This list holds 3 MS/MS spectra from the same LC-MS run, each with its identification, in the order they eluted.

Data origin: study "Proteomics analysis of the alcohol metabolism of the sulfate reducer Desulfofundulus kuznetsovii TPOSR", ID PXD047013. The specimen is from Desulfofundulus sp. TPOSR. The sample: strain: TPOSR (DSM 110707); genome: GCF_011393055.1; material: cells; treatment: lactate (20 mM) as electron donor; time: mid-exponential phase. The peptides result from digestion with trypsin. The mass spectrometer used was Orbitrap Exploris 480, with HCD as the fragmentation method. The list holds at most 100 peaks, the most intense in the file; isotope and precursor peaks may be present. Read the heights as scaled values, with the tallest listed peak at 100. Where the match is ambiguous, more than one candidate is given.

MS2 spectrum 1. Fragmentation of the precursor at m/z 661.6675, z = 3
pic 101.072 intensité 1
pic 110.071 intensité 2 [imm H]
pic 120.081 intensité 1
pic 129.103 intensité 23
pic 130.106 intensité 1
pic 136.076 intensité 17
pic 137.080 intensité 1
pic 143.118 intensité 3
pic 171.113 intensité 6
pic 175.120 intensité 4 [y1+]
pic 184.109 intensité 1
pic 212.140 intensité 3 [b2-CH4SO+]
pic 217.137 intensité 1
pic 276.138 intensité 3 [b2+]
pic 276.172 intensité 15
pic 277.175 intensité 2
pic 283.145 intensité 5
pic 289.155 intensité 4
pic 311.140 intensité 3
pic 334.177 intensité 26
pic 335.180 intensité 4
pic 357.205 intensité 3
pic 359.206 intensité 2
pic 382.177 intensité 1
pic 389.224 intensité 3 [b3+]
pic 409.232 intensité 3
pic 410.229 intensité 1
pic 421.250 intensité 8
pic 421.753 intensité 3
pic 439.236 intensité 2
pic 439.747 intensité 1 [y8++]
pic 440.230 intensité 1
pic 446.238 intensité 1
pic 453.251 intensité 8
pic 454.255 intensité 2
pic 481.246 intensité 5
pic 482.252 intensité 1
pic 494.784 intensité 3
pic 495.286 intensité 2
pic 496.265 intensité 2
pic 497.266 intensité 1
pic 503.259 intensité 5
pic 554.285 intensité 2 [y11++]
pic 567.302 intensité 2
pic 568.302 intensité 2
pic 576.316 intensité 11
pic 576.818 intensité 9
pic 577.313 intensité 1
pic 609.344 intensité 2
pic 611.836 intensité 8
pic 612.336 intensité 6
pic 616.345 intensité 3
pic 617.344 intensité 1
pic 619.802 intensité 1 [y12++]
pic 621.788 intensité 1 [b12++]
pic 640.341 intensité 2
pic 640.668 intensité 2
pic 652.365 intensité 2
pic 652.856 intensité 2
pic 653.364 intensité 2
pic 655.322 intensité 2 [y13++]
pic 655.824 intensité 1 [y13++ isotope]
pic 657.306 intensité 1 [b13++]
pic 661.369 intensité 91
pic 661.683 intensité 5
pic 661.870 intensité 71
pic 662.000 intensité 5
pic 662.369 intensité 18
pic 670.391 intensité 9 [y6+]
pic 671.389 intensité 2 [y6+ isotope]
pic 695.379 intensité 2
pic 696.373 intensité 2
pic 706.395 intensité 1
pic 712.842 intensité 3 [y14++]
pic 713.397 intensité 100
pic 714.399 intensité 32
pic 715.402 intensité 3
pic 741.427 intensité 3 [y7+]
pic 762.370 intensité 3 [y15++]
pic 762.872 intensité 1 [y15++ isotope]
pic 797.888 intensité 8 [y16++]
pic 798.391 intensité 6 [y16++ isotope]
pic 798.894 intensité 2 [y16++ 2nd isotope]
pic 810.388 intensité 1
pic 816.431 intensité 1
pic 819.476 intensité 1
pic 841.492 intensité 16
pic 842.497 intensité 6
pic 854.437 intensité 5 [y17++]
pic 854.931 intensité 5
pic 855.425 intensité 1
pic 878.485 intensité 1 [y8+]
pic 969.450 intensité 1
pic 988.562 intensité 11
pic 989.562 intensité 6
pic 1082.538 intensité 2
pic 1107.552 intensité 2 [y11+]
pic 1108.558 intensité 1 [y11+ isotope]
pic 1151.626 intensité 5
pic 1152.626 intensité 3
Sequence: M[Oxidation]KIAVDAMGGDHAPGEIVR [90%]
Modifications: oxidation on M1
Matched intensity: 10%
Cleavages seen: 11 of 18
Further peaks fit a co-eluting peptide: VAYFKPIGSPSR/2 at m/z 661.37, with b2+ 171.11, b3+ 334.18, y3+ 359.21, y4+ 446.24, b4+ 481.25, y5+ 503.26, b5+ 609.34, y6+ 616.35, b6+ 706.40, y7+ 713.40, b7+ 819.48, y8+ 841.49, y9+ 988.56, y10+ 1151.63

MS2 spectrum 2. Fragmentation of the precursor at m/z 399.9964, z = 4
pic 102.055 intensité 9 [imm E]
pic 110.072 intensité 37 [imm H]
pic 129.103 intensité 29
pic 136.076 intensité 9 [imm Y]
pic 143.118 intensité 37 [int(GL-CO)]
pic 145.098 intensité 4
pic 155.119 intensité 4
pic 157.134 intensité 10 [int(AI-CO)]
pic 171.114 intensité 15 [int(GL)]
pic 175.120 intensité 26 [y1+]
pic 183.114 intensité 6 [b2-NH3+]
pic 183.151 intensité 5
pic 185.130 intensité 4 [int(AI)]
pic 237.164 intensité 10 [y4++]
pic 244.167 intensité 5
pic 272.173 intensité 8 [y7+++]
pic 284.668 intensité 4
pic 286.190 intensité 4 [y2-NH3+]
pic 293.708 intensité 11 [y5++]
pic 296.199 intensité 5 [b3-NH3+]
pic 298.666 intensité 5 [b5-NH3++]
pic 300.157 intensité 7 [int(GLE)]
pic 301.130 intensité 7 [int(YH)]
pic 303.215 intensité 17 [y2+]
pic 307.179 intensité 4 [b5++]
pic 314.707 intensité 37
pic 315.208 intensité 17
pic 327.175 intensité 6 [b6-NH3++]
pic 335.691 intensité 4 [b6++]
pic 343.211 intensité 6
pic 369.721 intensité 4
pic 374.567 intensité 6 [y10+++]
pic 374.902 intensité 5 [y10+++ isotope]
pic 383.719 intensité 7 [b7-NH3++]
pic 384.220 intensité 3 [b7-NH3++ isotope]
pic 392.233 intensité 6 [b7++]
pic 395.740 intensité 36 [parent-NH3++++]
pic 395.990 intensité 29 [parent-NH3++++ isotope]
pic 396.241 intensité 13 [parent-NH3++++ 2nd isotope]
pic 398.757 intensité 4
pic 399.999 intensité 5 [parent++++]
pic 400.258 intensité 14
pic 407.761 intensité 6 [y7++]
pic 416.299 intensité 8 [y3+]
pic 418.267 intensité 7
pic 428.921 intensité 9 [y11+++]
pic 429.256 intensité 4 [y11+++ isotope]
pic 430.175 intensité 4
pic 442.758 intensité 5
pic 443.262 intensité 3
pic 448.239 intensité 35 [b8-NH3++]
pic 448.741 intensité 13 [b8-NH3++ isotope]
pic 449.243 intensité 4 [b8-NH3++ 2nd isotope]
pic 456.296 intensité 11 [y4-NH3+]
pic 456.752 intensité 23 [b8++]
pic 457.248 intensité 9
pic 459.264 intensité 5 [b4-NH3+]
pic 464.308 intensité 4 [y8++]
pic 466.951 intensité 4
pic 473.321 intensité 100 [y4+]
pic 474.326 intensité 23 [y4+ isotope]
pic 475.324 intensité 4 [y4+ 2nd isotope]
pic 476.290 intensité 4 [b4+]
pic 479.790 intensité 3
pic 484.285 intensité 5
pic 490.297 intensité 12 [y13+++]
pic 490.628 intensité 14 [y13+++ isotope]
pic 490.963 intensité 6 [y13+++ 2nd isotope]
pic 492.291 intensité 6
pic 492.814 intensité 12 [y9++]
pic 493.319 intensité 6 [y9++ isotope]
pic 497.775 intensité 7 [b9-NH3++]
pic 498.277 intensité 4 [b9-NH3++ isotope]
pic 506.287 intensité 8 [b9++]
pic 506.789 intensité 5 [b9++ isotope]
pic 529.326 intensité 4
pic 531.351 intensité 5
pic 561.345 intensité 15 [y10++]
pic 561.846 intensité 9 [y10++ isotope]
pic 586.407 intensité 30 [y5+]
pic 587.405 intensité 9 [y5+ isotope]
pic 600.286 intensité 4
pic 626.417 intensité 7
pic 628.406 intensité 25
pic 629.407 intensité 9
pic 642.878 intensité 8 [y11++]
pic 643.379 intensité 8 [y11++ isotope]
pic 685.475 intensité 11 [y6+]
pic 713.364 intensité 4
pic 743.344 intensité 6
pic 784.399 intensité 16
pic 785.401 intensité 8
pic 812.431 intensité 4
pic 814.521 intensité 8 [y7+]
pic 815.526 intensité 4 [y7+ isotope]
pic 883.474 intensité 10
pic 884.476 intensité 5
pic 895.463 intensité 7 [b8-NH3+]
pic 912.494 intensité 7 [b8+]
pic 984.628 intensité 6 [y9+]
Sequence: KAIYHGLEVIGIKR [99%]
Modifications: none
Matched intensity: 74%
Cleavages seen: 12 of 13

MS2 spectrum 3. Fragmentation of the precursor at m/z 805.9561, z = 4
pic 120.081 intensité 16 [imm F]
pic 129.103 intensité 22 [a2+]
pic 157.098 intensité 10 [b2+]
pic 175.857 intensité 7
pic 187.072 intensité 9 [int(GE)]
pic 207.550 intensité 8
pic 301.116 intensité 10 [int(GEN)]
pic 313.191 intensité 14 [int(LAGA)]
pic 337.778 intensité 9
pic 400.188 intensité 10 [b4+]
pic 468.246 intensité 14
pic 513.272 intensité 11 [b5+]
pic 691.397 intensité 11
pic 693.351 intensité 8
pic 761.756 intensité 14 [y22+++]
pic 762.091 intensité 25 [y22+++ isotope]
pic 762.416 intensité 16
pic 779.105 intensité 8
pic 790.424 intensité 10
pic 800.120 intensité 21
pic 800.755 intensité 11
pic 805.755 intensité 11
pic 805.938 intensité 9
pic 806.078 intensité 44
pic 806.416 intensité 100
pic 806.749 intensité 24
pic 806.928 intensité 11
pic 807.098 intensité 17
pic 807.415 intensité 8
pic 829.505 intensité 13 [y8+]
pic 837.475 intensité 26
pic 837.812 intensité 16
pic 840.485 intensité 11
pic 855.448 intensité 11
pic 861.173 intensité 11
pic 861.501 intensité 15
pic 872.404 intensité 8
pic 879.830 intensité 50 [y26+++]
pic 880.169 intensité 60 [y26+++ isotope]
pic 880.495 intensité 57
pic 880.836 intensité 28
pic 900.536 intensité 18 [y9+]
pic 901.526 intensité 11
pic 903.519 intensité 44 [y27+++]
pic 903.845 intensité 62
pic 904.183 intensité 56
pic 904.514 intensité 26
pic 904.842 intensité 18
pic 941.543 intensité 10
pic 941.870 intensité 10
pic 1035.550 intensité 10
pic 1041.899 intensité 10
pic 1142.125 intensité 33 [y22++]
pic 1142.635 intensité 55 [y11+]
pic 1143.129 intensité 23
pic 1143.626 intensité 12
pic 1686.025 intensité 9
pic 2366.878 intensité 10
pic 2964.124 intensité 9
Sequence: VGENLAGALIPDGRADVLLGFELAEAARALAK [90%]
Modifications: none
Matched intensity: 34%
Cleavages seen: 8 of 31